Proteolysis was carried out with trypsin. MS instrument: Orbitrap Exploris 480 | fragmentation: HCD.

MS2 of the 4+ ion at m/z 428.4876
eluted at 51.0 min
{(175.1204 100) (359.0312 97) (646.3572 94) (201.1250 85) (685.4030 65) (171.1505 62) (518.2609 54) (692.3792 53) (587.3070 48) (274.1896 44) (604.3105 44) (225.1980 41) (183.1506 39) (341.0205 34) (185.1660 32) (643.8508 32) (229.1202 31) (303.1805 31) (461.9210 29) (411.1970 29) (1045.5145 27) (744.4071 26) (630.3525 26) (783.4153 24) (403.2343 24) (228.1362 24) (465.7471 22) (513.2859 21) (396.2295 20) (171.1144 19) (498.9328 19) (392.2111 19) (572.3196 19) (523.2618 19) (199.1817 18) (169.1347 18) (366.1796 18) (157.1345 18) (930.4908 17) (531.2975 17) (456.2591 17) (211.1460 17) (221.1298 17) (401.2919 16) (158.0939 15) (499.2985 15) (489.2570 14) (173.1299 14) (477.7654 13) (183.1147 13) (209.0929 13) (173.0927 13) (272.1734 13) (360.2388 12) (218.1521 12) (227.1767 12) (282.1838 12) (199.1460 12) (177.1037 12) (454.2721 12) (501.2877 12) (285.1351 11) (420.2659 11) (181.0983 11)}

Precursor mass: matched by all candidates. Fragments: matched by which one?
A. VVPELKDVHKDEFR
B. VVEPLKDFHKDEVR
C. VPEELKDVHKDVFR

Best fit: B
Matched b and y ions: 8 for A, 16 for B and 2 for C.

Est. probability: 0.99
Assigned peaks:
- y1-NH3+, 158.0939
- a2+, 171.1505
- y1+, 175.1204
- b2+, 199.1460
- y2+, 274.1896
- y6++, 392.2111
- y3+, 403.2343
- PLKD internal, 454.2721
- y11+++, 461.9210
- y7++, 465.7471
- y4+, 518.2609
- y8++, 523.2618
- y9++, 587.3070
- y10++, 643.8508
- y5+, 646.3572
- y11++, 692.3792
- y6+, 783.4153
- y7+, 930.4908
- y8+, 1045.5145